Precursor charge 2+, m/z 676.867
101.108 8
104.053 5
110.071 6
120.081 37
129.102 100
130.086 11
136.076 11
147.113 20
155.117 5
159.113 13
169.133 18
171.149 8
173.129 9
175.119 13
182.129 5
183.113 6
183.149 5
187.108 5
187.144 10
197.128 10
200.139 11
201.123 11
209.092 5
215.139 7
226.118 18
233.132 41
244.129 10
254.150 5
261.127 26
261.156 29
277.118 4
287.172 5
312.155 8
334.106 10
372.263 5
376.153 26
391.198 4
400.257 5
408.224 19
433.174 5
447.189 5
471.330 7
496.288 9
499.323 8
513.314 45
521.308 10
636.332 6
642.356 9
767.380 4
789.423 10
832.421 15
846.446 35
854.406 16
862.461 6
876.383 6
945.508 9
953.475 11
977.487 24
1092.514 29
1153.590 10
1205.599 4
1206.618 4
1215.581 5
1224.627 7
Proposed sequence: KASLVSMDIFNK (secure)
Mods: none; Cleavages seen: 11 of 11; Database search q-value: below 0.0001; Protein: FACT complex subunit spt16 (dre4, Q8IRG6); Residues whose order the peaks leave open: none
Assigned peaks: a1+ 101.11, imm(M) 104.05, imm(F) 120.08, y1-H2O+ 129.10, y1-NH3+ 130.09, y1+ 147.11, b2-H2O+ 182.13, b2-NH3+ 183.11, b2+ 200.14, y2-NH3+ 244.13, y2+ 261.16, b3+ 287.17, int. SMD 334.11, a4+ 372.26, y3-NH3+ 391.20, b4+ 400.26, y3+ 408.22, int. VSMD 433.17, int. SMDI 447.19, a5+ 471.33, b5+ 499.32, y4+ 521.31, y5+ 636.33, y6+ 767.38, b8+ 832.42, y7+ 854.41, b9+ 945.51, y8+ 953.48, y10+ 1153.59, b11+ 1206.62, y11+ 1224.63

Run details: Origin (species): Drosophila melanogaster. Proteolysis was carried out with trypsin. How were the spectra acquired? On Q Exactive, using HCD.